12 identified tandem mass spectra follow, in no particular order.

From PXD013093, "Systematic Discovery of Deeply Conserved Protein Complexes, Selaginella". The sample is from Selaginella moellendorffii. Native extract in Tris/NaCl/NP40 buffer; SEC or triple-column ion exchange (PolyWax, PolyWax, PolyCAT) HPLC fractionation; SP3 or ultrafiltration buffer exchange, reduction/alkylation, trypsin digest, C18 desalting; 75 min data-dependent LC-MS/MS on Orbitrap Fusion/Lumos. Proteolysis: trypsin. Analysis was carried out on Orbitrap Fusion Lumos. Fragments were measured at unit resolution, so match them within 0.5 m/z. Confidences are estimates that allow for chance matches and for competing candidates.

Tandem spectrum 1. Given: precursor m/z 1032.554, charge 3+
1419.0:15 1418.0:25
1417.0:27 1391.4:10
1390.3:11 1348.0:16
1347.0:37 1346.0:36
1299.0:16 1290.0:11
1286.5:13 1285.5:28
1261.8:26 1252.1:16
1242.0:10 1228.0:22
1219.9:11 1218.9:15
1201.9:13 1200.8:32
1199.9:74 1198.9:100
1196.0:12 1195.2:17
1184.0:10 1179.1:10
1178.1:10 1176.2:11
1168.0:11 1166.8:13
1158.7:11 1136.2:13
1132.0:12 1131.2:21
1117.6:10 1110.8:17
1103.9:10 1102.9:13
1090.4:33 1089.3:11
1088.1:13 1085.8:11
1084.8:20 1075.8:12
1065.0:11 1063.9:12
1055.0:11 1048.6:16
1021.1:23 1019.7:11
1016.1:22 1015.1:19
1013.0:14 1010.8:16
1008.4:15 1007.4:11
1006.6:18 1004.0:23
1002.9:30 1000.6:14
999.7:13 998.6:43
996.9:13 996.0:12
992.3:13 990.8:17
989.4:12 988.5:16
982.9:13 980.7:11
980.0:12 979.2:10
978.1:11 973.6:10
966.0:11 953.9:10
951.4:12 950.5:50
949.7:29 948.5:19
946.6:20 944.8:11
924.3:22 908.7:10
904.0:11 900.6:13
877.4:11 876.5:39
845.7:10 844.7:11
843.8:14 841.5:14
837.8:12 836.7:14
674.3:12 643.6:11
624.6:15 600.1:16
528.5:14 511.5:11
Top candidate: LVLGDKPIPGLWGYGIAFPEETVDPLGNK
Est. probability: 0.90
Close rivals: none in contention
Fragment annotation:
1198.9 → y11+
1199.9 → y11+ iso1
876.5 → b17++
1347.0 → b13+
1346.0 → y12+
1417.0 → y13+
1418.0 → y13+ iso1
990.8 → b10+
1348.0 → b13+ iso1
528.5 → y5+
843.8 → y8+
836.7 → b8+
643.6 → y6+
1290.0 → b12+
1178.1 → b22++

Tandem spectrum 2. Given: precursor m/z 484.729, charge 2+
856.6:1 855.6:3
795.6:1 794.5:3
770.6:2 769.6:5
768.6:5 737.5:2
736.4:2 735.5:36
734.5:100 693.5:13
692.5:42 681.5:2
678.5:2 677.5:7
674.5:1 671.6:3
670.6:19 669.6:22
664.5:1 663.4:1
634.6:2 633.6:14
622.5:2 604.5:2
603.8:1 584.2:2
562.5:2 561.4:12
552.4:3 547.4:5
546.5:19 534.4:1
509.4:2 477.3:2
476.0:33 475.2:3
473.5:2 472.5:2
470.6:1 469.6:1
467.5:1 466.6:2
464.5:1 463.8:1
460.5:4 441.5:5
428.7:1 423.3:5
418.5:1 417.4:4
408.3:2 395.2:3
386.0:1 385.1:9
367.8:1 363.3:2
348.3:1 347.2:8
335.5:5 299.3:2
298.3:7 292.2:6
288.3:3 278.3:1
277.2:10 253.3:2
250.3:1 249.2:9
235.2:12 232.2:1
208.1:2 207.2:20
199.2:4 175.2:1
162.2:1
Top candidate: SFGMEEIR
Est. probability: 0.99
Close rivals: none in contention
Fragment annotation:
734.5 → y6+
735.5 → y6+ iso1
476.0 → precursor-H2O++
207.2 → a2+
546.5 → y4+
235.2 → b2+
677.5 → y5+
292.2 → b3+
423.3 → b4+
441.5 → y7++
547.4 → y4+ iso1
417.4 → y3+
794.5 → b7+
288.3 → y2+
552.4 → b5+
678.5 → y5+ iso1
418.5 → y3+ iso1
795.6 → b7+ iso1

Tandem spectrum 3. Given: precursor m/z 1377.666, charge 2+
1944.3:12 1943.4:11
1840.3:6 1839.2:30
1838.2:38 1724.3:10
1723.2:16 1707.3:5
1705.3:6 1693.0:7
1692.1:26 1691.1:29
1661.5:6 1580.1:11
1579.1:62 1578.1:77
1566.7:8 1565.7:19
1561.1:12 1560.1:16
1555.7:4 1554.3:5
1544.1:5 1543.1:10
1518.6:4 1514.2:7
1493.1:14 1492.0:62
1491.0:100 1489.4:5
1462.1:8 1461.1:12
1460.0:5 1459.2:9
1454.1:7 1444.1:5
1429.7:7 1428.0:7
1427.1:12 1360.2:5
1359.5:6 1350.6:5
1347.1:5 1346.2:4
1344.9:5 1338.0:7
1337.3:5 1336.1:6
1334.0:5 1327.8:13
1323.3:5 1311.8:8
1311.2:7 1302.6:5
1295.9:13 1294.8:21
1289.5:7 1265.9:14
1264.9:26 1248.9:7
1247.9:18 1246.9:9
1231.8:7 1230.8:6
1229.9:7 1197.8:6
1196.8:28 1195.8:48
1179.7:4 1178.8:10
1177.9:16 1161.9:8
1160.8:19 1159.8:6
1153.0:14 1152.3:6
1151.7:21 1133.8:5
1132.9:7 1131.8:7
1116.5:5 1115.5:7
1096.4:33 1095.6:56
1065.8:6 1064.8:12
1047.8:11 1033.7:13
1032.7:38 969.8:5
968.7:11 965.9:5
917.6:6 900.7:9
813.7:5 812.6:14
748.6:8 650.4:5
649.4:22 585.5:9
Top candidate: ALDFNLGWFLSPVVYGYYPETM[Oxidation]R
Est. probability: 0.90
Close rivals: none in contention
Fragment annotation:
1491.0 → y12+
1578.1 → y13+
1492.0 → y12+ iso1
1579.1 → y13+ iso1
1195.8 → y9+
1838.2 → y15+
1032.7 → y8+
1839.2 → y15+ iso1
1691.1 → y14+
1196.8 → y9+ iso1
1692.1 → y14+ iso1
1264.9 → b11+
649.4 → y5+
1294.8 → y10+
1160.8 → b10-NH3+
1247.9 → b11-NH3+
1560.1 → b14+
1723.2 → b15+
1177.9 → b10+
812.6 → y6+
1265.9 → b11+ iso1
1033.7 → y8+ iso1
1295.9 → y10+ iso1
1064.8 → b9+
1561.1 → b14+ iso1
1461.1 → b13+
1944.3 → b17+ iso1
1047.8 → b9-NH3+
1943.4 → b17+
1543.1 → b14-NH3+
1724.3 → b15+ iso1
1178.8 → b10+ iso1
900.7 → b8-NH3+
1246.9 → b11-H2O+
1161.9 → b10-NH3+ iso1
1462.1 → b13+ iso1
1248.9 → b11-NH3+ iso1
1705.3 → b15-H2O+
1065.8 → b9+ iso1
917.6 → b8+
1159.8 → b10-H2O+
1444.1 → b13-NH3+
813.7 → y6+ iso1
1344.9 → b12-NH3+
650.4 → y5+ iso1
1544.1 → b14-NH3+ iso1

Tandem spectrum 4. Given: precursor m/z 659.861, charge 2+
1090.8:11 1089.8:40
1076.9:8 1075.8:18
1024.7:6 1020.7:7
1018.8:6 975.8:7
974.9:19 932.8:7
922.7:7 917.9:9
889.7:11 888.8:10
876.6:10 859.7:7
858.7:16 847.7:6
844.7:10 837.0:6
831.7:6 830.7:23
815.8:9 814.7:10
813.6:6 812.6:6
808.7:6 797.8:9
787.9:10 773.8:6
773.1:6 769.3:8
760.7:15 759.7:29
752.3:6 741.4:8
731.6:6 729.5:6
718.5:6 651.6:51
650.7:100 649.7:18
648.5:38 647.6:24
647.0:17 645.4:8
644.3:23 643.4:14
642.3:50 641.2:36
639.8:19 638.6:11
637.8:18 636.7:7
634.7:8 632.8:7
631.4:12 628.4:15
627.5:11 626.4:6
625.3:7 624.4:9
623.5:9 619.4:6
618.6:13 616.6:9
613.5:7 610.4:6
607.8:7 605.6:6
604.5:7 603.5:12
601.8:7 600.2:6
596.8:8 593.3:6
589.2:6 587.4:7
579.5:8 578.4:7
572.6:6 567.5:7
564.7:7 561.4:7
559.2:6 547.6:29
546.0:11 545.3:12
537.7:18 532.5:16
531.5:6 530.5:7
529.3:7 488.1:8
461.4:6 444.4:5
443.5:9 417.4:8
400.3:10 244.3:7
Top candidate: TQDGSAVLFRPK
Est. probability: 0.99
Close rivals: none in contention
Fragment annotation:
650.7 → precursor-H2O++
1089.8 → y10+
547.6 → y4+
759.7 → y6+
830.7 → y7+
974.9 → y9+
1075.8 → b10+
532.5 → a6+
760.7 → y6+ iso1
1090.8 → y10+ iso1
917.9 → y8+
1076.9 → b10+ iso1
975.8 → y9+ iso1
530.5 → y4-NH3+
461.4 → a5+
831.7 → y7+ iso1

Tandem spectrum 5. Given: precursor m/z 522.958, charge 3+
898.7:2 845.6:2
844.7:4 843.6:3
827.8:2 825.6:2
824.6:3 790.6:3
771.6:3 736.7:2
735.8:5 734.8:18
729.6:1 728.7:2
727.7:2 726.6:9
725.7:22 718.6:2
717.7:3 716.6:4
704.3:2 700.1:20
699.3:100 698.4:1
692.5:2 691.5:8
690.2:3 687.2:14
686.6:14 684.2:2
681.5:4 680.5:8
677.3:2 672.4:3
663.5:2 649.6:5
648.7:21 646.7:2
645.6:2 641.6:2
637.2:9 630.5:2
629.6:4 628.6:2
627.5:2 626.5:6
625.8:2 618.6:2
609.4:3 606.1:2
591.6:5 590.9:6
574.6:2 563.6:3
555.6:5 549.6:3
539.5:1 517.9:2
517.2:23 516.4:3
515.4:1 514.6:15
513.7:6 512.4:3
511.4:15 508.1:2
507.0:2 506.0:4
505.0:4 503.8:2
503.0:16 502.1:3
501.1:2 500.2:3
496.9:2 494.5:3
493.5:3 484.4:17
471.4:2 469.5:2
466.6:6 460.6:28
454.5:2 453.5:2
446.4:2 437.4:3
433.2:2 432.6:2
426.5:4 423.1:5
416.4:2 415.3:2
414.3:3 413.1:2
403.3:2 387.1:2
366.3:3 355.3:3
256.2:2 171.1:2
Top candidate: VATDATALVVSLNHR
Est. probability: 0.99
Close rivals: none in contention
Fragment annotation:
699.3 → y13++
517.2 → precursor-H2O+++
648.7 → y12++
734.8 → y14++
514.6 → b11++
590.9 → y11++

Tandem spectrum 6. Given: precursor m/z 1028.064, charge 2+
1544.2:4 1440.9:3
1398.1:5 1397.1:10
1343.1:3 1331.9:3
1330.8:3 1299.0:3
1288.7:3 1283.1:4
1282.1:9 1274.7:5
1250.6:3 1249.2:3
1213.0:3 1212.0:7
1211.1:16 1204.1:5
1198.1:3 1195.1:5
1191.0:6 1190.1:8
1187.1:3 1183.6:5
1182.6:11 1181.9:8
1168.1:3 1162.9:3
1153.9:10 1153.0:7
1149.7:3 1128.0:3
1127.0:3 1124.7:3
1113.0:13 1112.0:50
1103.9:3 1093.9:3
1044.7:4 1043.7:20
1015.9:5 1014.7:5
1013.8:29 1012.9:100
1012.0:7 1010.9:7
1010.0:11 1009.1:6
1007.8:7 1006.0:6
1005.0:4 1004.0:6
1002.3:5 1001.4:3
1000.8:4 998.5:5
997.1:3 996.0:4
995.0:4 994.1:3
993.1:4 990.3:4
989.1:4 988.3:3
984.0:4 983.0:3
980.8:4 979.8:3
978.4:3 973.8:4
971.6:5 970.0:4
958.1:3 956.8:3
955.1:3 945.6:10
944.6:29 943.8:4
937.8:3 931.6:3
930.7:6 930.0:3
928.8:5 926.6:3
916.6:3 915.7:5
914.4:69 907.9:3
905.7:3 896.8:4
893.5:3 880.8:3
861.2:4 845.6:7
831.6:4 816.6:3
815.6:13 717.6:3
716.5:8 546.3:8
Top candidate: IDPWM[Oxidation]DAVVPGTVLATLLK
Est. probability: 0.99
Close rivals: none in contention
Fragment annotation:
1012.9 → y10+
914.4 → y17++
1112.0 → y11+
1013.8 → y10+ iso1
944.6 → b8+
1043.7 → b9+
1211.1 → y12+
1113.0 → y11+ iso1
945.6 → b8+ iso1
1397.1 → y14+
1282.1 → y13+
845.6 → b7+
1212.0 → y12+ iso1
1398.1 → y14+ iso1
915.7 → y9+
1044.7 → b9+ iso1
1283.1 → y13+ iso1
926.6 → b8-H2O+
1093.9 → y11-H2O+

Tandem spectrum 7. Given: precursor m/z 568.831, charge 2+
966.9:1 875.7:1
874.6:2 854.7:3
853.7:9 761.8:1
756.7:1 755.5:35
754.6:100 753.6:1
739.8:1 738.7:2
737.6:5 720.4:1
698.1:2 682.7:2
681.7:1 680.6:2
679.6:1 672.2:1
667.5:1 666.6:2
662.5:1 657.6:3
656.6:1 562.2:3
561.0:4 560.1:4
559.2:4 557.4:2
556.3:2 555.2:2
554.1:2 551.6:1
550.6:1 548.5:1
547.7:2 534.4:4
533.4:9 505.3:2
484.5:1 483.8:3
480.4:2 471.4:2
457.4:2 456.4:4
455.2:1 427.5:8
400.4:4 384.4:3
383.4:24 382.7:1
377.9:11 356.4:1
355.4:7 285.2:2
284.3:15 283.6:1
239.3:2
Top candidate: GLIVPWAPQR
Est. probability: 0.99
Close rivals: none in contention
Fragment annotation:
754.6 → y6+
755.5 → y6+ iso1
383.4 → b4+
284.3 → b3+
377.9 → y6++
853.7 → y7+
427.5 → y7++
355.4 → a4+
737.6 → b7+
400.4 → y3+
560.1 → precursor-H2O++
854.7 → y7+ iso1
384.4 → b4+ iso1
657.6 → y5+
738.7 → b7+ iso1
471.4 → y4+

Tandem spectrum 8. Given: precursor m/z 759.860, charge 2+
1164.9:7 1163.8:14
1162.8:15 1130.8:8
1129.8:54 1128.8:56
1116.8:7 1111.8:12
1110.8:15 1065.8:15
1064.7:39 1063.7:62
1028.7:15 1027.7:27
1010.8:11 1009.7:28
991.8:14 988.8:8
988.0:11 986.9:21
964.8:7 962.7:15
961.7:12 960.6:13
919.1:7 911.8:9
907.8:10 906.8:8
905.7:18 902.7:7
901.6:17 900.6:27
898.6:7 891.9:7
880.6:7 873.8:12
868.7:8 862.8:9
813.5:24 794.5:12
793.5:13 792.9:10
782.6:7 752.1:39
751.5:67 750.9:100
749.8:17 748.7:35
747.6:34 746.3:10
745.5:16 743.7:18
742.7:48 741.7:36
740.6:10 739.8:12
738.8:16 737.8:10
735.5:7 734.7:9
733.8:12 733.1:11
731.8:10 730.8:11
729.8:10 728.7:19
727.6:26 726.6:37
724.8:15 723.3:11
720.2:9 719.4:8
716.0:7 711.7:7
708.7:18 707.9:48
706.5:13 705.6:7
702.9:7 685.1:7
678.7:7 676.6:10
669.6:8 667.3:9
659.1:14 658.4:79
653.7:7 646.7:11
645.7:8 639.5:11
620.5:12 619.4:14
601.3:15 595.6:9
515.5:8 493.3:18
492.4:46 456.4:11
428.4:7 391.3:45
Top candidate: GEVAVYSSSFTPM[Oxidation]K
Est. probability: 0.99
Close rivals: none in contention
Fragment annotation:
750.9 → precursor-H2O++
1063.7 → y9+
1128.8 → b11+
492.4 → y4+
391.3 → y3+
1064.7 → y9+ iso1
726.6 → y6+
1009.7 → b10-H2O+
900.6 → y8+
1027.7 → b10+
813.5 → y7+
493.3 → y4+ iso1
901.6 → y8+ iso1
1028.7 → b10+ iso1
1162.8 → y10+
619.4 → b6+
793.5 → b8+
706.5 → b7+
1010.8 → b10-H2O+ iso1
456.4 → b5+
639.5 → y5+
880.6 → b9+
428.4 → a5+

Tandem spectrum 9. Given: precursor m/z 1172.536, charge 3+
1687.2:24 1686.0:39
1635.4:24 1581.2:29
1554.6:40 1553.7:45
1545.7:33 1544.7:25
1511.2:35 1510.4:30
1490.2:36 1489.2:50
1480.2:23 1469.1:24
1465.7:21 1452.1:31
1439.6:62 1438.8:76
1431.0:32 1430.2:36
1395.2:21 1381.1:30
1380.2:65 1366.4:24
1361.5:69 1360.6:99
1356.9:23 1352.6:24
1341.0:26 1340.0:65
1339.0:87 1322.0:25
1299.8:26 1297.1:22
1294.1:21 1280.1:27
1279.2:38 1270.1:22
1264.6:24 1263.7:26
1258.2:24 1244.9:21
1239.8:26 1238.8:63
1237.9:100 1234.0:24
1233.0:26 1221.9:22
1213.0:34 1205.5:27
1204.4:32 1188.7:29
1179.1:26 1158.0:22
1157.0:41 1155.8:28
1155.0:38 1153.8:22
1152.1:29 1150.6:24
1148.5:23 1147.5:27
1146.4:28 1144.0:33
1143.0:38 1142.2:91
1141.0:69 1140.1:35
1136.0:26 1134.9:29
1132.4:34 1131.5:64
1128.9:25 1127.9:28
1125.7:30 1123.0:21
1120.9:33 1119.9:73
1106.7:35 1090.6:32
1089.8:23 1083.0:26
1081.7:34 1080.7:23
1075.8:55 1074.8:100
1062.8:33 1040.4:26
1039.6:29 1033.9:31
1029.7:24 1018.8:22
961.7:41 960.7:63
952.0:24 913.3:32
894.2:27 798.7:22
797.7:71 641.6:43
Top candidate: YTLAMMGYAEEDKTTVMELTYNYGVTEYTK
Est. probability: 0.90
Close rivals: none in contention
Fragment annotation:
1237.9 → y10+
1074.8 → y9+
1360.6 → b23++
1339.0 → y11+
797.7 → y7+
1340.0 → y11+ iso1
1238.8 → y10+ iso1
960.7 → y8+
1075.8 → y9+ iso1
1553.7 → b27++
641.6 → y5+
961.7 → y8+ iso1
1140.1 → b20++
1452.1 → y12+
1581.2 → y13+
894.2 → b16-H2O++
1469.1 → y25++
1089.8 → b19++
1080.7 → b19-H2O++
1221.9 → b21++
798.7 → y7+ iso1

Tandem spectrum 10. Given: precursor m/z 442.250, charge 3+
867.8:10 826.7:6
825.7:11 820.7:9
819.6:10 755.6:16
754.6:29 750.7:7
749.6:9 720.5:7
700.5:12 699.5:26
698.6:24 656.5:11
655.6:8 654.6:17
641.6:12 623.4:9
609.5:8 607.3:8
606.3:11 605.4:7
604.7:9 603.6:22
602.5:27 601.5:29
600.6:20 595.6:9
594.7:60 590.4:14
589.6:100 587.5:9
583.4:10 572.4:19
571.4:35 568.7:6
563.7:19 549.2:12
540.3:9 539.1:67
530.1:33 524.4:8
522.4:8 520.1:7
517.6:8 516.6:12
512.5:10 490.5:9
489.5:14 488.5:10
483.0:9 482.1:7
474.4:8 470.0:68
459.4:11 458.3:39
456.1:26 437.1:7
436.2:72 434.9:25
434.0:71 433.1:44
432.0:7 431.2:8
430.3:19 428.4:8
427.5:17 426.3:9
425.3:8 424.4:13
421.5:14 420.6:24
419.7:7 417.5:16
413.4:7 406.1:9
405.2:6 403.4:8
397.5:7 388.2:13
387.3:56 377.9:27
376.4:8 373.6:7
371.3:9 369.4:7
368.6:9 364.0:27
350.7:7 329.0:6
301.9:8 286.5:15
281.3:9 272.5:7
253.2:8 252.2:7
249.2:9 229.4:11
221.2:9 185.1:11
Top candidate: FGHVSLILAPDR
Est. probability: 0.85
Close rivals: another sequence or form, 0.15
Fragment annotation:
589.6 → y11++
434.0 → y8-H2O++ or b8++
470.0 → b9++
387.3 → y3+
458.3 → y4+
571.4 → y5+
754.6 → b7+
377.9 → b7++
755.6 → b7+ iso1
388.2 → y3+ iso1
459.4 → y4+ iso1

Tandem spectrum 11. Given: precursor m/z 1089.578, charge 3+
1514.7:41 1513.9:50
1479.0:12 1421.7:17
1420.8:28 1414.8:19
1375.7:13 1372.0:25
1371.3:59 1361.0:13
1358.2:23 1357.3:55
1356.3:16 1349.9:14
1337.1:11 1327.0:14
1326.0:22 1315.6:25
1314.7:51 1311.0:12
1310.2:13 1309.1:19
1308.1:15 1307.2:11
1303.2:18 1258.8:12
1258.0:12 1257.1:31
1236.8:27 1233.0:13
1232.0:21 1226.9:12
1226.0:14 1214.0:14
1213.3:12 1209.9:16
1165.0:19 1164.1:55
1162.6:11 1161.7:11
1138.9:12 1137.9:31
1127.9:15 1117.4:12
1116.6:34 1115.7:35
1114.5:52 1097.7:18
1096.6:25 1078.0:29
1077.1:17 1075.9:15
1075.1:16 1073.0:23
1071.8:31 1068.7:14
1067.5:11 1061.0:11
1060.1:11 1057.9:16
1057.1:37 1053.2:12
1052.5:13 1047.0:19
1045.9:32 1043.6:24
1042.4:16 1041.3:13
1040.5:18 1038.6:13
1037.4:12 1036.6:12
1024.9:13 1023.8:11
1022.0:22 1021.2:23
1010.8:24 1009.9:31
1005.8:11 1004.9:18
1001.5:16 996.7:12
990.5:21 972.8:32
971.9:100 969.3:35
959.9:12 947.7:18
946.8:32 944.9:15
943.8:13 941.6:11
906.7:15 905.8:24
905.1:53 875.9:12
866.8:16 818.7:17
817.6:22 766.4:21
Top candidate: QLWVLDSVVGEVPIKNEEGEVESVLETIR
Est. probability: 0.99
Close rivals: none in contention
Fragment annotation:
971.9 → y17++
1164.1 → y21++
1114.5 → y20++
1045.9 → y9+
1257.1 → y23++
1021.2 → y18++
817.6 → y7+
1040.5 → b9+
1213.3 → y22++
941.6 → b8+

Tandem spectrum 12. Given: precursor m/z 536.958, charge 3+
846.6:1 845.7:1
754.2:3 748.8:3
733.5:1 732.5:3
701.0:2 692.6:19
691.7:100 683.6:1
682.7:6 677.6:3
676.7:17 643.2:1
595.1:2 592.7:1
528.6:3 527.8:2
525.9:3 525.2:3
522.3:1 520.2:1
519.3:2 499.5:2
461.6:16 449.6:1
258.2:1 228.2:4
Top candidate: LNPTSIAEIHSALDK
Est. probability: 0.90
Close rivals: none in contention
Fragment annotation:
691.7 → y13++
461.6 → y13+++ or b9-H2O++
228.2 → b2+
748.8 → y14++